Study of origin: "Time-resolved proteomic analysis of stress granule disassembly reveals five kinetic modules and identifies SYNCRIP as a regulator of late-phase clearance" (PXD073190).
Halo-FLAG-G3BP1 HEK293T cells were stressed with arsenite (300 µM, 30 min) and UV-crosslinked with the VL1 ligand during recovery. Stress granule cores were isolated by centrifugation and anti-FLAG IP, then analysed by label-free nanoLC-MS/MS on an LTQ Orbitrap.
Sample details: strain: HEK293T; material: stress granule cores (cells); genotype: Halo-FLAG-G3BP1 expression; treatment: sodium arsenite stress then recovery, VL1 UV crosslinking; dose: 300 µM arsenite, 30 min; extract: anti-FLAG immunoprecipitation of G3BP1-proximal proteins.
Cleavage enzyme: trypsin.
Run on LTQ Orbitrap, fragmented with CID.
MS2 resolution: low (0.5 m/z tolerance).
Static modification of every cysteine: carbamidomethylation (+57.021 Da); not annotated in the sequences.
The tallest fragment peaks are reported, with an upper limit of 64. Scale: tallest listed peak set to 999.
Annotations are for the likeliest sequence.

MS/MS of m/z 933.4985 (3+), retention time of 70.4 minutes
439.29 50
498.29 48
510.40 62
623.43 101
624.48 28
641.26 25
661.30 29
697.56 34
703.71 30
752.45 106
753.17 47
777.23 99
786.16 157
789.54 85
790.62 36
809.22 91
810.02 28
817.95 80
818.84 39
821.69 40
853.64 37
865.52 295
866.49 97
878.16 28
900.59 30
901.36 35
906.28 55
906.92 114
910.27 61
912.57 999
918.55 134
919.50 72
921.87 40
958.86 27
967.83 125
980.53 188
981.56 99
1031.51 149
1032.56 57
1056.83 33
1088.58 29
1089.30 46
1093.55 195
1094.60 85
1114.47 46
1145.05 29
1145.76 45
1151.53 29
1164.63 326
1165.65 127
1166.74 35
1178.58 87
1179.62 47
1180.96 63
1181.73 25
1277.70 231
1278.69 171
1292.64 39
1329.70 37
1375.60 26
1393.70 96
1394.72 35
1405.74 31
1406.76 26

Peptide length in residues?
23 residues long.

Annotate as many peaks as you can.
[(1164.63, "y10"), (865.52, "y7"), (1277.70, "y11"), (1093.55, "y9"), (980.53, "y8"), (1278.69, "y11 iso1"), (1031.51, "b8"), (918.55, "b7"), (1165.65, "y10 iso1"), (967.83, "b16^2"), (752.45, "y6"), (623.43, "y5"), (981.56, "y8 iso1"), (866.49, "y7 iso1"), (1393.70, "b11"), (809.22, "b13-18^2"), (1178.58, "b9"), (1094.60, "y9 iso1"), (789.54, "b6"), (817.95, "b13^2"), (919.50, "b7 iso1"), (510.40, "y4"), (1032.56, "b8 iso1"), (439.29, "y3"), (498.29, "b4"), (1179.62, "b9 iso1"), (1292.64, "b10"), (853.64, "b14^2"), (790.62, "b6 iso1"), (1394.72, "b11 iso1"), (697.56, "b11^2"), (1405.74, "y12"), (1088.58, "b18^2"), (1145.05, "b19^2"), (661.30, "b5"), (624.48, "y5 iso1"), (1406.76, "y12 iso1")]

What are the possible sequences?
LLRDYQELM[Oxidation]NTKLALDLEIATYR (0.99)

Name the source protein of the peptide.
Keratin, type II cytoskeletal 1 (KRT1, P04264), residues 461 to 483.

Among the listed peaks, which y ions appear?
y3, y4, y5, y6, y7, y8, y9, y10, y11 and y12.

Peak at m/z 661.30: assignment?
m/z 661.30 is assigned as b5, that is, the first 5 residues (LLRDY), charge 1+.

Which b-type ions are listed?
b4, b5, b6, b7, b8, b9, b10, b11, b13, b14, b16, b18 and b19.